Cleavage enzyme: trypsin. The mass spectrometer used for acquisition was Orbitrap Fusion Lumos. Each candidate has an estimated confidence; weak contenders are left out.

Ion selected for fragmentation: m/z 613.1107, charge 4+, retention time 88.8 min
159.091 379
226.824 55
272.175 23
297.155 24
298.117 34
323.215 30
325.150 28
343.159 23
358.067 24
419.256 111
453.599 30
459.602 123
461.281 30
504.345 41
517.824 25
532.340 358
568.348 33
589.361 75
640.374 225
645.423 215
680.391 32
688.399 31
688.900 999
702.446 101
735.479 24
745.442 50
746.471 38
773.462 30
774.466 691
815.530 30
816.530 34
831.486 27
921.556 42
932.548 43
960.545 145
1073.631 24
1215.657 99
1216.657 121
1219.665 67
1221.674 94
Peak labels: y4 at 735.479, y5 +W at 921.556, y5++ at 461.281, y6++ +I at 517.824, y7++ +T at 568.348, y9++ +GS at 640.374, y10++ +P at 688.900, y10+++ at 459.602, y11++ +L at 745.442, b1 +[TMTpro]-N at 419.256, b2 +L at 532.340, b3 +I at 645.423, b4 +E at 774.466, b5 +W at 960.545, b6 +L at 1073.631, y10-NH3++ at 680.391, a2 at 504.345, a4 at 746.471, a5 at 932.548, internal PGST at 343.159, imm(W) at 159.091
Rank 1: [TMTpro]-NLIEWLPGSTIWAGK[TMTpro]R [99%]
Modifications: a TMTpro tag on the N-terminus and a TMTpro tag on K15
Elemental formula: C102[13C]14H183N25[15N]4O28
Calculated mass: 2448.4138 Da
Error: -0.1 ppm
Intensity explained: 79%
Backbone bonds with an ion: 11 of 15